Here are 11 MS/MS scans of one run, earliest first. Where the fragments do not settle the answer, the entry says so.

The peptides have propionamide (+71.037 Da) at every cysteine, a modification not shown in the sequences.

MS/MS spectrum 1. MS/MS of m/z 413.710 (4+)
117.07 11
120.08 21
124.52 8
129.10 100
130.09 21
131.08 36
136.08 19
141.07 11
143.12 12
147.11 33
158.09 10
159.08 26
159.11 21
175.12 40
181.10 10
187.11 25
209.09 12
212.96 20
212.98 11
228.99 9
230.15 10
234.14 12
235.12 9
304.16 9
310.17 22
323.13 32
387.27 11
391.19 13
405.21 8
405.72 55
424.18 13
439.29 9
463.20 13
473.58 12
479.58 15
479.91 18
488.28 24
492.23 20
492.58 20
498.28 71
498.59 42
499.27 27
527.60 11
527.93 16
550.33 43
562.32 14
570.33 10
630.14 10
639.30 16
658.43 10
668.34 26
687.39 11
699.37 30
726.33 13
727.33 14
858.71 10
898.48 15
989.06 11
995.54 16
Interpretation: ASGTN[Ammonia-loss]DKPGGPHYVLR (70%)
Ions assigned:
175.12	y1
387.27	y3
550.33	y4
687.39	y5
898.48	y8
995.54	y9
498.28	y9^2
562.32	y10^2
668.34	y12^2
479.58	y13^3
498.59	y14^3
527.60	y15^3
159.08	b2
158.09	y1-NH3
141.07	b2-H2O
131.08	a2
136.08	imm(Y)
479.91	y13^3 isotope
527.93	y15^3 isotope

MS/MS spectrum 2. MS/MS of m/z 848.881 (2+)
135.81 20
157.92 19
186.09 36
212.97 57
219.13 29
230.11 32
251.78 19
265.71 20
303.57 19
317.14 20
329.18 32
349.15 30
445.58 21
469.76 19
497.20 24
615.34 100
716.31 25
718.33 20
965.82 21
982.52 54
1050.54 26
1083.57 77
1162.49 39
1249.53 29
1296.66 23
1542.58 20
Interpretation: GQYVHMGSSGSASTQSL (90%)
Ions assigned:
219.13	y2
186.09	b2
349.15	b3
716.31	b6
1162.49	b12
1249.53	b13
329.18	y3-H2O

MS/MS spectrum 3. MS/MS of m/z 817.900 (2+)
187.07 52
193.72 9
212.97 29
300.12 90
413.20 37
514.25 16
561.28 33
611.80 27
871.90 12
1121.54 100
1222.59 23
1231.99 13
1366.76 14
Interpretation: SDPLTVFEQTEAAAR (50%)
Ions assigned:
1121.54	y10
561.28	y10^2
1222.59	y11
611.80	y11^2
300.12	b3
413.20	b4
514.25	b5

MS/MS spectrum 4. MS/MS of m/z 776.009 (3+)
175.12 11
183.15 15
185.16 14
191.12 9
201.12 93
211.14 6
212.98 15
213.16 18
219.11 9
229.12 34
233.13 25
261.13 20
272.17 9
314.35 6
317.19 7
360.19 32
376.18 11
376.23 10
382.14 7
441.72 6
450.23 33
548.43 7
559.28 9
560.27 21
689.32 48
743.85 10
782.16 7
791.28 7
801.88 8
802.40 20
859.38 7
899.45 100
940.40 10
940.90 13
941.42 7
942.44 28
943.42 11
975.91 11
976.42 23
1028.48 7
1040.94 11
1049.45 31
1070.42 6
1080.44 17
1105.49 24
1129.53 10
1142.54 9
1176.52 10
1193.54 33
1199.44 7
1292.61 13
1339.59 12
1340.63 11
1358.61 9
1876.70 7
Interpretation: DIFAM[Dioxidation]DDKSENEPIENEAAR (85%)
Ions assigned:
175.12	y1
317.19	y3
560.27	y5
689.32	y6
802.40	y7
899.45	y8
450.23	y8^2
1028.48	y9
1142.54	y10
1358.61	y12
743.85	y13^2
940.40	y16^2
975.91	y17^2
1049.45	y18^2
229.12	b2
376.18	b3
940.90	b16^2
1040.94	b18^2
441.72	y8-NH3^2
201.12	a2
183.15	internal PI-CO
211.14	internal PI
382.14	internal FAM[Dioxidation]

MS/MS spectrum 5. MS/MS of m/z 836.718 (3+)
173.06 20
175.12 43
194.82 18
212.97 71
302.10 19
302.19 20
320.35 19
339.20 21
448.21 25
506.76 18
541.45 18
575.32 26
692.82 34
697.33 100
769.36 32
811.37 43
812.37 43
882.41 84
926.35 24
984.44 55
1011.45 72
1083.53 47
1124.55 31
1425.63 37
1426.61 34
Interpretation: SGRPAGGADGSAVGDELEANPFYDR (90%)
Ions assigned:
175.12	y1
697.33	y5
811.37	y6
882.41	y7
1011.45	y8
1124.55	y9
1425.63	y12
769.36	b9
984.44	b12
1083.53	b13
692.82	b16^2
448.21	b11-H2O^2
173.06	internal DG
302.10	internal GDE
812.37	y6 isotope

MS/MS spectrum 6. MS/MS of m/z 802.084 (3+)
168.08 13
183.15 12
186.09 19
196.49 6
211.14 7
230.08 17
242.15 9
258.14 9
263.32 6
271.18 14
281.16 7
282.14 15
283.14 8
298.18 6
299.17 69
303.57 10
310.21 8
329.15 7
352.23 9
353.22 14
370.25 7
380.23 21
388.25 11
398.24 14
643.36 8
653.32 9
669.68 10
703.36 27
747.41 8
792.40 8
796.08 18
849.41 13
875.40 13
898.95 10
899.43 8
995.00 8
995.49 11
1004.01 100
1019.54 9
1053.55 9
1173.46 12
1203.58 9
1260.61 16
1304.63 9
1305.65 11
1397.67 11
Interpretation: QGLVPLVNSVHGSQLGN[Deamidated]AEDLQK (95%)
Ions assigned:
388.25	y3
703.36	y6
875.40	y8
1203.58	y11
1260.61	y12
1397.67	y13
792.40	y15^2
849.41	y16^2
898.95	y17^2
1004.01	y19^2
1053.55	y20^2
186.09	b2
299.17	b3
398.24	b4
258.14	y2-NH3
370.25	y3-H2O
995.00	y19-H2O^2
995.49	y19-NH3^2
168.08	b2-H2O
281.16	b3-H2O
282.14	b3-NH3
380.23	b4-H2O
271.18	a3
796.08	prec-H2O^3
183.15	internal PL-CO
211.14	internal PL
242.15	internal QL
310.21	internal LVP

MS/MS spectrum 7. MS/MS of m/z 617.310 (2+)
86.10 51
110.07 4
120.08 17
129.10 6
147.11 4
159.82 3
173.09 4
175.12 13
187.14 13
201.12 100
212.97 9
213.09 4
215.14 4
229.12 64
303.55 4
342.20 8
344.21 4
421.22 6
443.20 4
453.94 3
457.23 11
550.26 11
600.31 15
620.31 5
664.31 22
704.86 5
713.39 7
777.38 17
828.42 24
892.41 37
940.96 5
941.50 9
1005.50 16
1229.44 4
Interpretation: DILDLNEM[Oxidation]VR (99%)
Ions assigned:
175.12	y1
421.22	y3
550.26	y4
664.31	y5
777.38	y6
892.41	y7
1005.50	y8
229.12	b2
342.20	b3
457.23	b4
600.31	y5-CH4SO
713.39	y6-CH4SO
828.42	y7-CH4SO
941.50	y8-CH4SO
201.12	a2
86.10	imm(L/I)

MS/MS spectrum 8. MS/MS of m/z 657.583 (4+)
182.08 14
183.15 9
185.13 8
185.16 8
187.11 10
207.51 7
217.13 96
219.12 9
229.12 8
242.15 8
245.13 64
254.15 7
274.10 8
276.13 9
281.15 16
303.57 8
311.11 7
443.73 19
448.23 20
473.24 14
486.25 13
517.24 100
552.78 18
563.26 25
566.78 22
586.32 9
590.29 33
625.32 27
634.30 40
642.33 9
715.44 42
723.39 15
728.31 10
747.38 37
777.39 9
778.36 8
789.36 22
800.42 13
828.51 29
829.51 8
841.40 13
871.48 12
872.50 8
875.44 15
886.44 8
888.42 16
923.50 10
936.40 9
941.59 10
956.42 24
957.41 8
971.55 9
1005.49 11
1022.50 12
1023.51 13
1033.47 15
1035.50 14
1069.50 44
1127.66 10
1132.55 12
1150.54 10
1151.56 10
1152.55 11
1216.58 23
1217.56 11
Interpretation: KQFGEPLANSQYLQFQLADMAAR picked at isotope +1 (85%)
Ions assigned:
448.23	y4
563.26	y5
634.30	y6
747.38	y7
875.44	y8
1022.50	y9
1150.54	y10
590.29	b5
800.42	b7
871.48	b8
1005.49	y9-NH3
1132.55	y10-H2O
566.78	y10-H2O^2
1023.51	b18-H2O^2

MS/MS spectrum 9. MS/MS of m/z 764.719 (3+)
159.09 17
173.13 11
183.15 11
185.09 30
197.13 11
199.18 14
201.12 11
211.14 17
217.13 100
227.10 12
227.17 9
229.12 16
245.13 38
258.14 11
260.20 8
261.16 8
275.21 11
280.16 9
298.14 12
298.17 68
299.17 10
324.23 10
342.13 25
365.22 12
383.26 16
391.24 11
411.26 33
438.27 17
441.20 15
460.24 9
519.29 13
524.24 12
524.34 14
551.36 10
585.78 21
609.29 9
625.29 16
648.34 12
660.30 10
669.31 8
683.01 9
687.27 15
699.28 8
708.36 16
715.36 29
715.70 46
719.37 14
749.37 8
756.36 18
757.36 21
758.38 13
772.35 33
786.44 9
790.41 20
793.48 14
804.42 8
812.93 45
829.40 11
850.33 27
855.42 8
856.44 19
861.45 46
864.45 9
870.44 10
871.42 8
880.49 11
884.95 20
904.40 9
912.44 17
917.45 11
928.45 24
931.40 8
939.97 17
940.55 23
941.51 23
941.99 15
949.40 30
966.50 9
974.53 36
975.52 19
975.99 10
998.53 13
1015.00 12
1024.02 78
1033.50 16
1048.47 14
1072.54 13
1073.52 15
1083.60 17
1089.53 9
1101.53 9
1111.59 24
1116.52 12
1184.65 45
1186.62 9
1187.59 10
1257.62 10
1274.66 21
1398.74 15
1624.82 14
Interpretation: FPPATENFLYHLAAAEQMLK picked at isotope +1 (90%)
Ions assigned:
260.20	y2
391.24	y3
519.29	y4
648.34	y5
719.37	y6
790.41	y7
861.45	y8
974.53	y9
1111.59	y10
1274.66	y11
939.97	y16^2
1024.02	y18^2
683.01	y18^3
1072.54	y19^2
715.36	y19^3
245.13	b2
757.36	b7
1257.62	y11-NH3
1015.00	y18-H2O^2
217.13	a2
758.38	prec-H2O^3
660.30	internal PATENF
715.70	y19^3 isotope

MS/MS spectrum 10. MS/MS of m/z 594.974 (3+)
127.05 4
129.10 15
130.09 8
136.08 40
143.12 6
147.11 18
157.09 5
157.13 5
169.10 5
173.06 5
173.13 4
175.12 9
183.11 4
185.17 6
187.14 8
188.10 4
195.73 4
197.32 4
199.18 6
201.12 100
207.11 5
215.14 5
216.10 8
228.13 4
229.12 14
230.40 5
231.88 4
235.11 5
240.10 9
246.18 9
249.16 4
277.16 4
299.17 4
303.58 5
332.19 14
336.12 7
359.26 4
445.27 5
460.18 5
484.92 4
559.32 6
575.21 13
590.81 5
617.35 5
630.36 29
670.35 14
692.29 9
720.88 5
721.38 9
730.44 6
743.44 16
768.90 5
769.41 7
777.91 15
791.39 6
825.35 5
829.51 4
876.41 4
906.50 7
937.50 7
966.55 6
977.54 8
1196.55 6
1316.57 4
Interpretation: DINTTE[Methyl]EHVLEEIVK (45%) / DINTTEE[Methyl]HVLEEIVK (45%)
Localization is not certain.
Ions assigned for the first candidate:
147.11	y1
246.18	y2
359.26	y3
617.35	y5
730.44	y6
829.51	y7
966.55	y8
670.35	y11^2
720.88	y12^2
777.91	y13^2
229.12	b2
129.10	y1-H2O
130.09	y1-NH3
768.90	y13-H2O^2
769.41	y13-NH3^2
201.12	a2
721.38	y12^2 isotope
Probably co-isolated: EQGYDVIAYLANIGQK, charge 3, m/z 594.64; its peaks: y3 332.19, y4 445.27, y5 559.32, y6 630.36, b6 692.29, y7 743.44, b8 876.41, y8 906.50, y9 977.54

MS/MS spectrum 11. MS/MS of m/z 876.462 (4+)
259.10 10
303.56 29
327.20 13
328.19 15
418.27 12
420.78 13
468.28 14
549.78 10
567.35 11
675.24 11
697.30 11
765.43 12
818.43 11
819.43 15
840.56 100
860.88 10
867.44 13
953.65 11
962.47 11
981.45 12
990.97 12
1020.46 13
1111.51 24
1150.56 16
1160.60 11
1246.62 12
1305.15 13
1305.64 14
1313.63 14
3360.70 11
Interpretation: DLVPTGVLVTNGDYDREQFADNQIPLLVIGTK picked at isotope +2 (25%) / DLVPTGVLVTN[Deamidated]GDYDREQFADNQIPLLVIGTK picked at isotope +1 (20%) / DLVPTGVLVTNGDYDREQFADN[Deamidated]QIPLLVIGTK picked at isotope +1 (10%)
Deamidation and a 13C precursor both add about 1 Da.
Ions assigned for the first candidate:
418.27	y4
840.56	y8
420.78	y8^2
953.65	y9
328.19	b3
468.28	internal PTGVL
567.35	internal PTGVLV

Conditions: Species: Bos taurus. Conditions of this sample: strain: German Holstein; material: kidney cortex and medulla; medium: total mixed ration, 15% crude protein. Proteolysis: trypsin. The instrument was Q Exactive HF.